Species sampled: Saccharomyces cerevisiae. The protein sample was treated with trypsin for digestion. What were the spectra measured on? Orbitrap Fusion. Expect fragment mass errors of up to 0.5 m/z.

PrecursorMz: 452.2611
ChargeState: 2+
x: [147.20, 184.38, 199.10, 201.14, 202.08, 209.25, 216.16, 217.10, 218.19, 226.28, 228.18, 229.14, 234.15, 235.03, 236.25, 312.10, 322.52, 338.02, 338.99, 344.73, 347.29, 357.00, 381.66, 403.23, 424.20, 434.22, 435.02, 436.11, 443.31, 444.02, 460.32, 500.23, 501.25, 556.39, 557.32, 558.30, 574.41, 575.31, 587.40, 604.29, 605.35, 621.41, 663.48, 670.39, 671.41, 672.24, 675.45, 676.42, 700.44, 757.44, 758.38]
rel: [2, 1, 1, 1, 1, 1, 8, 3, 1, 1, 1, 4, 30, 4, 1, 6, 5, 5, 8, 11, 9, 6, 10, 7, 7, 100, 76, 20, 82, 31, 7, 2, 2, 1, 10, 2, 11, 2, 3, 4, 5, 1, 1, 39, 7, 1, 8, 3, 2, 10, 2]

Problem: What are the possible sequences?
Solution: [Formyl]-LSTNLISK
Confidence: fairly confident

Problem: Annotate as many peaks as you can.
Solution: y1+ at 147.20; y2-H2O+ at 216.16; b2+ at 229.14; y2+ at 234.15; b3-H2O+ at 312.10; y3+ at 347.29; y7++ at 381.66; parent-H2O++ at 443.31; y4+ at 460.32; b5+ at 557.32; b5+ 13C at 558.30; y5+ at 574.41; y5+ 13C at 575.31; b6+ at 670.39; b6+ 13C at 671.41; y6+ at 675.45; y6+ 13C at 676.42; b7+ at 757.44; b7+ 13C at 758.38